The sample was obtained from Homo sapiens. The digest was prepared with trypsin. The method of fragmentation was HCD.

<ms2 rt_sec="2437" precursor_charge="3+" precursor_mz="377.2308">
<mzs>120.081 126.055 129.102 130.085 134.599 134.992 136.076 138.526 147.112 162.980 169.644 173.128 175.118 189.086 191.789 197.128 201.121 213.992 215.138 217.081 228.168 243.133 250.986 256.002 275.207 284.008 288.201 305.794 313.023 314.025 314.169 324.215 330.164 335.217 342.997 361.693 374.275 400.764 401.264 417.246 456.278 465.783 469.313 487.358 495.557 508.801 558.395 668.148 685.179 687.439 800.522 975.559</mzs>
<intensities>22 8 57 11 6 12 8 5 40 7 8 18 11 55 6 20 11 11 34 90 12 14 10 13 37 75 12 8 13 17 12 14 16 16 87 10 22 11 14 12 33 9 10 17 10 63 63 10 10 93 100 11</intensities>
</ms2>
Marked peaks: 147.112: y1; 275.207: y2; 374.275: y3; 487.358: y4; 558.395: y5; 687.439: y6; 800.522: y7; 400.764: y7²⁺; 508.801: y9²⁺; 201.121: b2; 330.164: b3; 129.102: y1-H2O; 130.085: y1-NH3; 335.217: y6-H2O²⁺; 456.278: y8-H2O²⁺; 173.128: a2; 189.086: int. SE-CO; 215.138: int. EL-CO; 217.081: int. SE; 228.168: int. VK; 243.133: int. EL; 314.169: int. LEA
Best hit: ISELEALVKK - 0.99
Formula: C51H92N12O16; Backbone bonds with an ion: 9 of 9; Taxon: Homo sapiens; Neutral mass: 1128.671 Da; Order not fixed by the main ion series: none